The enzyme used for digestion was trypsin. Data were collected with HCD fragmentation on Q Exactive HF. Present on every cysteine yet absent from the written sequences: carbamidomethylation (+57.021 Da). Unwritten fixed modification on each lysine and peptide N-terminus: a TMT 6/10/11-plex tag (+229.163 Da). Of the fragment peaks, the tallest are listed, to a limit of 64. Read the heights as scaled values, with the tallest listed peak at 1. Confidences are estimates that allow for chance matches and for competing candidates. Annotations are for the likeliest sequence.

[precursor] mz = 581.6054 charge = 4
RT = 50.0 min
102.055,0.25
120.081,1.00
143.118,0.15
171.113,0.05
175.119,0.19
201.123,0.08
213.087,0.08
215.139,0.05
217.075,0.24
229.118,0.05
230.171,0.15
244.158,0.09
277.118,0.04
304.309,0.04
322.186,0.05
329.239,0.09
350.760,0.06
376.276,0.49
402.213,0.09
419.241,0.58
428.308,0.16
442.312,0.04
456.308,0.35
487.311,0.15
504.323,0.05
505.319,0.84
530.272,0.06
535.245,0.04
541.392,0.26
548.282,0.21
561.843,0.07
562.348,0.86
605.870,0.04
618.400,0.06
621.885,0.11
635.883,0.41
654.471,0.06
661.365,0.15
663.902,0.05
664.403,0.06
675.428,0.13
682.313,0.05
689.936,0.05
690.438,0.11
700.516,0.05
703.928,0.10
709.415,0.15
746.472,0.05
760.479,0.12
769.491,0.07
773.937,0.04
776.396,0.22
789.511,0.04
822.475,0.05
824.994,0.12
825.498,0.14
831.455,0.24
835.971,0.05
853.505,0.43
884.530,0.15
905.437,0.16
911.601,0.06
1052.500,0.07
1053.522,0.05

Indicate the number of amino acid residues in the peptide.
The peptide has 17 residues.

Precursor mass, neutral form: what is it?
(m/z − 1.00728) × 4 = 2322.392 Da.

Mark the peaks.
505.319 is y2; 376.276 is y1; 853.505 is b14²⁺; 541.392 is b3; 102.055 is imm(E); 428.308 is b2; 230.171 is tag ion; 487.311 is y2-H2O; 884.530 is b6; 825.498 is b13²⁺ 13C; 675.428 is y4; 760.479 is b12²⁺; 824.994 is b13²⁺; 703.928 is b11²⁺; 244.158 is y2-H2O²⁺; 329.239 is b1; 769.491 is b5; 618.400 is y3; 654.471 is b4; 664.403 is y10²⁺ 13C; 663.902 is y10²⁺; 605.870 is b9²⁺

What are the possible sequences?
1) VVILDDLGRPVLEGIEK (0.99)
Apparently also in the isolation window: KIPNPDFFEDLEPFR (4+, m/z 581.32): 175.119 is y1; 322.186 is y2; 419.241 is y3; 548.282 is y4; 661.365 is y5; 700.516 is b2; 776.396 is y6; 905.437 is y7; 1052.500 is y8